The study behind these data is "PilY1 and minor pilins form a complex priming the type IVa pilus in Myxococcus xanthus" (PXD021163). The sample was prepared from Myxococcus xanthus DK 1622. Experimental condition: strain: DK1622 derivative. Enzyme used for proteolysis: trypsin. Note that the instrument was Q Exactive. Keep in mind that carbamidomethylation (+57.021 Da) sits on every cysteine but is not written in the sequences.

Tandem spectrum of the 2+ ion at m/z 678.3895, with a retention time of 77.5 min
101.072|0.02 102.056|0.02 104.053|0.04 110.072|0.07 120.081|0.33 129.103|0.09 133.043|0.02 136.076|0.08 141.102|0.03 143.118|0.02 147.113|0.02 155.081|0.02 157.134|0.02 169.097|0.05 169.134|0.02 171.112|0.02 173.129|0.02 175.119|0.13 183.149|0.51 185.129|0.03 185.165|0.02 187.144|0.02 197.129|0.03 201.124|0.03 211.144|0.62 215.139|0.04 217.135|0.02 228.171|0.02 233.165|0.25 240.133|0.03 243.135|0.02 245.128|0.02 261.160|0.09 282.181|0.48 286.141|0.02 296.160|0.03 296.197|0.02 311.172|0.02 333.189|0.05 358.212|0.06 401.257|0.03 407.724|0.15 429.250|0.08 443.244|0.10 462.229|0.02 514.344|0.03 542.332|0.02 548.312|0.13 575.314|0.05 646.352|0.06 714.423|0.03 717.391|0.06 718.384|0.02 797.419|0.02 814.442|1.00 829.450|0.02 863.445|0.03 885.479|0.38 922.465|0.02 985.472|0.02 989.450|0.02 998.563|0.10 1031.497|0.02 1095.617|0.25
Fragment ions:
175.119 → y1+
333.189 → y3+
462.229 → y4+
575.314 → y5+
646.352 → y6+
717.391 → y7+
814.442 → y8+
407.724 → y8++
885.479 → y9+
443.244 → y9++
998.563 → y10+
1095.617 → y11+
548.312 → y11++
261.160 → b2+
358.212 → b3+
542.332 → b5+
797.419 → y8-NH3+
233.165 → a2+
141.102 → AP-CO internal
157.134 → LA-CO internal
169.097 → AP internal
183.149 → LP-CO internal
185.129 → LA internal
211.144 → LP internal
215.139 → LE-CO internal
240.133 → APA internal
243.135 → LE internal
282.181 → PLA internal
311.172 → APAA internal
102.056 → imm. E
120.081 → imm. F
Top candidate: FLPLAPAALEASR
ID confidence: high, 99%
PTMs: none
Formula: C63H102N16O17
Backbone bonds with an ion: 10 of 12
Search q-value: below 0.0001
Precursor neutral mass: 1354.764 Da